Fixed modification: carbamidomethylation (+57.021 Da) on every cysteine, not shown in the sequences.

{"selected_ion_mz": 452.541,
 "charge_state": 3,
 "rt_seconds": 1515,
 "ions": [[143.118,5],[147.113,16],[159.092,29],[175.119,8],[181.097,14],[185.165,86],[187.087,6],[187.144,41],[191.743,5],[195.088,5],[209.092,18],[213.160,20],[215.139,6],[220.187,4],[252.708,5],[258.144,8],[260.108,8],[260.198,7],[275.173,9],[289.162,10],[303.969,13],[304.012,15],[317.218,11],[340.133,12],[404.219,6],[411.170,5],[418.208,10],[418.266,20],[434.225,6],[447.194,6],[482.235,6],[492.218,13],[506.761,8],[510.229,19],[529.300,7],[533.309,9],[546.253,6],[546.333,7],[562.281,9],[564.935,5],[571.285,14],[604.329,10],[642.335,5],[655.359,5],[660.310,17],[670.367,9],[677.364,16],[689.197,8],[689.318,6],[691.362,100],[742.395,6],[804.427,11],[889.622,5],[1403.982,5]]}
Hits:
- HGESVWNQENR 0.99
Elemental formula: C56H82N20O20 | Monoisotopic mass: 1354.6014 Da | Intensity explained: 18% | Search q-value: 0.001 | Source protein: Phosphoglycerate mutase (pgam1b, B8A4H6) | Residues: 11-21 | Observed mass: 1354.601 Da
Peak identities: imm. W = 159.09 | y1 = 175.12 | b2 = 195.09 | y2 = 289.16 | b4 = 411.17 | y3 = 418.21 | a5 = 482.24 | b5-H2O = 492.22 | b5 = 510.23 | y4 = 546.25 | y5 = 660.31

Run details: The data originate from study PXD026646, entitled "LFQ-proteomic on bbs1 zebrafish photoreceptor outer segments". Sample species: Danio rerio. Experimental condition: material: photoreceptor outer segments (retina); genotype: wild type sibling; time: adult, 5 months; extract: sucrose gradient enriched outer segments. Proteolysis: trypsin. Tandem mass spectra were obtained on Q Exactive HF by means of HCD fragmentation.